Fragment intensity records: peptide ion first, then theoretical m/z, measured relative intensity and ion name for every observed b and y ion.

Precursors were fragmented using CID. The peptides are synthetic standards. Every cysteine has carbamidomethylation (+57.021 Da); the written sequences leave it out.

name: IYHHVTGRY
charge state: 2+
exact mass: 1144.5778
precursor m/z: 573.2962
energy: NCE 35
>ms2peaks
  (182.081;1) = y1
  (276.140;1) = b4++
  (277.155;2) = b2
  (298.164;1) = y5++
  (338.182;1) = y2
  (366.693;18) = y6++
  (376.198;1) = b6++
  (395.204;7) = y3
  (404.709;1) = b7++
  (414.214;32) = b3
  (435.222;100) = y7++
  (482.759;27) = b8++
  (496.251;27) = y4
  (516.754;15) = y8++
  (551.273;12) = b4
  (595.320;33) = y5
  (650.341;13) = b5
  (732.379;53) = y6
  (751.389;3) = b6
  (808.410;1) = b7
  (869.438;10) = y7
  (964.511;1) = b8
  (1032.501;1) = y8

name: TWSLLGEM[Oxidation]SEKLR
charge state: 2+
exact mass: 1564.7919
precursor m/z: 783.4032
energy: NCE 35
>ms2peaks
  (288.134;15) = b2
  (288.203;15) = y2
  (375.166;6) = b3
  (390.208;1) = y6++
  (416.298;13) = y3
  (483.240;3) = y8++
  (488.250;4) = b4
  (539.782;6) = y9++
  (545.341;4) = y4
  (596.324;13) = y10++
  (601.334;7) = b5
  (632.373;13) = y5
  (639.805;49) = b11++
  (639.840;49) = y11++
  (658.356;2) = b6
  (696.347;4) = b12++
  (732.879;10) = y12++
  (779.408;1) = y6
  (787.398;1) = b7
  (908.451;14) = y7
  (934.434;1) = b8
  (965.472;100) = y8
  (1021.466;1) = b9
  (1078.556;35) = y9
  (1150.509;2) = b10
  (1191.640;8) = y10
  (1278.604;22) = b11
  (1278.672;22) = y11
  (1391.688;5) = b12
  (1464.752;1) = y12

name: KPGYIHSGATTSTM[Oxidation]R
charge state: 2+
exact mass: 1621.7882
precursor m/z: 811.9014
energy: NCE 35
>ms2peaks
  (423.202;8) = y3
  (446.240;7) = b4
  (510.234;3) = y4
  (557.288;7) = b11++
  (559.324;29) = b5
  (611.282;7) = y5
  (696.383;38) = b6
  (699.328;53) = y13++
  (712.329;27) = y6
  (747.854;100) = y14++
  (783.367;33) = y7
  (783.415;33) = b7
  (840.388;34) = y8
  (840.436;34) = b8
  (911.473;3) = b9
  (927.420;16) = y9
  (1012.521;14) = b10
  (1064.479;89) = y10
  (1113.569;30) = b11
  (1177.563;12) = y11
  (1340.626;3) = y12
  (1397.648;7) = y13
  (1448.684;11) = b14

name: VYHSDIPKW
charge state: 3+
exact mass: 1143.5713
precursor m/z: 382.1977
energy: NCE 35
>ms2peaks
  (167.100;1) = y2++
  (200.603;1) = b3++
  (205.097;5) = y1
  (215.626;27) = y3++
  (244.119;1) = b4++
  (263.139;1) = b2
  (272.168;1) = y4++
  (301.632;23) = b5++
  (329.682;1) = y5++
  (333.192;3) = y2
  (358.174;20) = b6++
  (373.198;3) = y6++
  (400.198;3) = b3
  (406.701;1) = b7++
  (430.245;100) = y3
  (441.727;5) = y7++
  (470.748;3) = b8++
  (487.230;1) = b4
  (523.259;82) = y8++
  (543.329;4) = y4
  (602.257;25) = b5
  (658.356;1) = y5
  (715.341;9) = b6
  (745.388;2) = y6
  (812.394;1) = b7
  (882.447;1) = y7

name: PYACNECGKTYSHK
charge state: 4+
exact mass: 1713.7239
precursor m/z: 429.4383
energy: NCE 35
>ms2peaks
  (124.406;1) = y3+++
  (147.113;2) = y1
  (186.106;2) = y3++
  (255.141;1) = y6+++
  (261.123;5) = b2
  (267.637;4) = y4++
  (274.149;1) = y7+++
  (284.172;1) = y2
  (318.161;4) = y5++
  (327.492;8) = y8+++
  (332.160;8) = b3
  (370.506;3) = y9+++
  (371.204;12) = y3
  (382.208;3) = y6++
  (408.521;6) = y10+++
  (410.719;45) = y7++
  (461.864;1) = y11+++
  (485.543;8) = y12+++
  (490.735;100) = y8++
  (492.191;34) = b4
  (523.547;17) = b13+++
  (534.267;13) = y4
  (539.898;8) = y13+++
  (540.716;2) = b9++
  (555.256;20) = y9++
  (591.239;4) = b10++
  (606.234;12) = b5
  (612.277;6) = y10++
  (635.315;2) = y5
  (672.771;1) = b11++
  (692.293;1) = y11++
  (735.277;5) = b6
  (784.816;1) = b13++
  (809.343;1) = y13++
  (820.431;1) = y7
  (895.307;1) = b7
  (952.329;1) = b8
  (1080.424;1) = b9
  (1109.504;1) = y9

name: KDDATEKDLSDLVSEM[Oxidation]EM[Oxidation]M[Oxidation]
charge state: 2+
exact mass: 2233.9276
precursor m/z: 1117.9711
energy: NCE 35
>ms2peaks
  (313.089;1) = y2
  (359.156;1) = b3
  (430.193;1) = b4
  (442.131;1) = y3
  (531.241;1) = b5
  (552.264;1) = b10++
  (589.167;2) = y4
  (660.284;1) = b6
  (666.320;1) = b12++
  (718.209;2) = y5
  (759.370;1) = b14++
  (788.333;2) = y13++
  (788.378;2) = b7
  (805.241;5) = y6
  (852.854;2) = y14++
  (897.409;2) = b16++
  (903.378;1) = y15++
  (903.405;1) = b8
  (904.310;2) = y7
  (961.930;1) = b17++
  (996.410;1) = y17++
  (1016.490;2) = b9
  (1017.394;4) = y8
  (1035.448;9) = b18++
  (1053.924;100) = y18++
  (1103.521;1) = b10
  (1132.421;1) = y9
  (1218.548;3) = b11
  (1219.453;1) = y10
  (1331.633;2) = b12
  (1332.537;2) = y11
  (1430.701;7) = b13
  (1447.564;1) = y12
  (1517.733;2) = b14
  (1575.659;1) = y13
  (1646.776;1) = b15
  (1704.701;1) = y14
  (1793.811;1) = b16
  (1805.749;1) = y15
  (1876.786;1) = y16
  (1922.854;1) = b17
  (1991.813;1) = y17

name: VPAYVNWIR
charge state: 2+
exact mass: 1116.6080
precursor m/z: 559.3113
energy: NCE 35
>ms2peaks
  (175.119;2) = y1
  (197.128;4) = b2
  (268.166;3) = b3
  (288.203;2) = y2
  (344.200;1) = y5++
  (425.732;1) = y6++
  (431.229;9) = b4
  (461.251;1) = y7++
  (474.282;3) = y3
  (509.777;100) = y8++
  (530.297;8) = b5
  (588.325;13) = y4
  (644.340;1) = b6
  (687.394;15) = y5
  (830.420;1) = b7
  (850.457;13) = y6
  (921.494;21) = y7
  (943.504;3) = b8
  (1018.547;3) = y8